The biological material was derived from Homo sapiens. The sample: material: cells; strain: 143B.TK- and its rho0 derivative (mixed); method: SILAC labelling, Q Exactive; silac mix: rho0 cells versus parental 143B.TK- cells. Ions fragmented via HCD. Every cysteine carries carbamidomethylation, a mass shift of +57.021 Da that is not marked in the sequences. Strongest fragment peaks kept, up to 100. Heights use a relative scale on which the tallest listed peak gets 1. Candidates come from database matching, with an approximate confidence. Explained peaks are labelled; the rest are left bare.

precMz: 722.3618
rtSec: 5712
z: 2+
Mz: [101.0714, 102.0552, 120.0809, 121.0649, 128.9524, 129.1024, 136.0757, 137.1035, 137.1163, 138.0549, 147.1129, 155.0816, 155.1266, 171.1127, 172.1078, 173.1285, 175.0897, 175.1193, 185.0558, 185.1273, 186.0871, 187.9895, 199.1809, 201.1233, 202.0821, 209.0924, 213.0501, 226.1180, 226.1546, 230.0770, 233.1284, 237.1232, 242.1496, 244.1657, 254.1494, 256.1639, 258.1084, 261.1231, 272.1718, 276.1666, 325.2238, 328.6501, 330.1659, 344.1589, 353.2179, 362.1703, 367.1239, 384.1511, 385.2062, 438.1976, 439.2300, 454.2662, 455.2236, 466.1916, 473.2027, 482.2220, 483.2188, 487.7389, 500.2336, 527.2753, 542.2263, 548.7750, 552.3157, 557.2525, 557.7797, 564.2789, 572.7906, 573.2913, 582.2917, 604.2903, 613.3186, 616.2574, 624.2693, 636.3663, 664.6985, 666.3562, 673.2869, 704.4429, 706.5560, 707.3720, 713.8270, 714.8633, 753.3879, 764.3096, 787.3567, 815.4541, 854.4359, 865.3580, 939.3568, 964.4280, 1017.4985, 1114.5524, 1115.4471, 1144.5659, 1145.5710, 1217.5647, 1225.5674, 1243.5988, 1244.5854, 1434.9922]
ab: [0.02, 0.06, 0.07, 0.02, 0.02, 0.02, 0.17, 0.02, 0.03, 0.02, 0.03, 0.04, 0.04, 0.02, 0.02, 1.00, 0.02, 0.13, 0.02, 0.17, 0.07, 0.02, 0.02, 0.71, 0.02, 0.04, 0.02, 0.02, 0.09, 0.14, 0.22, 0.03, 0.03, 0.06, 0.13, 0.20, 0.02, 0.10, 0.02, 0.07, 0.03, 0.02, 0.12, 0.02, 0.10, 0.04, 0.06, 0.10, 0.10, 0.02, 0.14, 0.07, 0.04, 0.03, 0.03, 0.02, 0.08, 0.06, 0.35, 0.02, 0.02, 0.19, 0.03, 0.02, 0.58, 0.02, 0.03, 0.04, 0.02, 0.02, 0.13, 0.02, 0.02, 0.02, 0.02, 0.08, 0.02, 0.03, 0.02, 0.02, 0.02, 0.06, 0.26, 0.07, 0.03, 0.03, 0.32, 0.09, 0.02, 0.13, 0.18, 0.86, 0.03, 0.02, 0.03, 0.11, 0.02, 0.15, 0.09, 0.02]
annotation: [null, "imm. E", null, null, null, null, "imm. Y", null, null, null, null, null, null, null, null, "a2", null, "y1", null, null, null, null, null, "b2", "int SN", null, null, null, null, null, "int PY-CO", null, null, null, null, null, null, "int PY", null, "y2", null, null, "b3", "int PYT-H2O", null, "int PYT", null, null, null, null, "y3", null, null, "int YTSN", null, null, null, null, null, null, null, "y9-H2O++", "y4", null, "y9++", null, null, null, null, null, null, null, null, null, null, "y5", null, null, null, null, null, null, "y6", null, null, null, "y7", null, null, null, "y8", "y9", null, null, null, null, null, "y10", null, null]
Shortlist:
1) SIEPYTSNIYTR 0.99
Chemical formula: C64H98N16O22
Monoisotopic mass: 1442.7042 Da
Matched intensity: 59%
Bond coverage: 10 of 11
Protein match: Ribonucleoside-diphosphate reductase large subunit (RRM1, P23921)
Protein positions: 616-627